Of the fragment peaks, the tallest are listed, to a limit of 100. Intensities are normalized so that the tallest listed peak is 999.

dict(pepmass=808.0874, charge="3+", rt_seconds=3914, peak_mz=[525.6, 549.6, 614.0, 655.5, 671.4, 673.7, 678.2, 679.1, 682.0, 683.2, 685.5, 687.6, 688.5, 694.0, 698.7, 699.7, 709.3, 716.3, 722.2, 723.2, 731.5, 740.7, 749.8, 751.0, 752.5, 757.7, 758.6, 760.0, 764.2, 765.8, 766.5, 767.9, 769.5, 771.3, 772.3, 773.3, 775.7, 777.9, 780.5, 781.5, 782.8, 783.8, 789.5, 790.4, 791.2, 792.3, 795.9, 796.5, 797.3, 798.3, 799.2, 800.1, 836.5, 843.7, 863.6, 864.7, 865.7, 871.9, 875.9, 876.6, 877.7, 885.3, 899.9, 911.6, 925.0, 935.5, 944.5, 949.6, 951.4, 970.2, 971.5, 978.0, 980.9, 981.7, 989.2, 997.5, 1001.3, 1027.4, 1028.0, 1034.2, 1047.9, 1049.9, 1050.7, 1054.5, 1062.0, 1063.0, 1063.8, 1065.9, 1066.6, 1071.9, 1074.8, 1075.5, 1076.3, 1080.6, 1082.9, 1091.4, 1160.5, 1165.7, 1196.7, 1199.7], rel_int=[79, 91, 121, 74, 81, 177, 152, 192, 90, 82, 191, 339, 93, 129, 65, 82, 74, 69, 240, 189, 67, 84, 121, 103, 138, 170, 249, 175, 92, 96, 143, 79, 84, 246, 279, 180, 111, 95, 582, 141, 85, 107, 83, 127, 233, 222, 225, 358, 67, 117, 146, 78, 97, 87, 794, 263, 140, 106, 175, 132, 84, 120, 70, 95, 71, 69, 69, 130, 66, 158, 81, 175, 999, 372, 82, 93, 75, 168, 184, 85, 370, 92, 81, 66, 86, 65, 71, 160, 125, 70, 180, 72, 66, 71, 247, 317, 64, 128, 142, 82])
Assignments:
y7 766.5
y8 863.6
y10 1196.7
y16^2+ 980.9
y18^2+ 1082.9
b10^2+ 614.0
b11^2+ 687.6
b12^2+ 780.5
b18^2+ 1074.8
y8 isotope 864.7
Peptide call: EEGFPIRPHYFWPLLAGHQK, 0.99
Formula: C117H164N30O27
Share of listed intensity explained: 25%
Protein match: Leucine-rich PPR motif-containing protein, mitochondrial (Lrpprc, Q6PB66)
Location: 431-450
Species: Mus musculus
Order not fixed by the main ion series: G3-F4, P5-Y10, L14-H18, Q19-K20

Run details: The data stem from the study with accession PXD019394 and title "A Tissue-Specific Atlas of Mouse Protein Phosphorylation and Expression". The sample originates from Mus musculus. Protein cleavage by trypsin. Run on LTQ Orbitrap, fragmented with CID. Fragment tolerance: 0.5 m/z.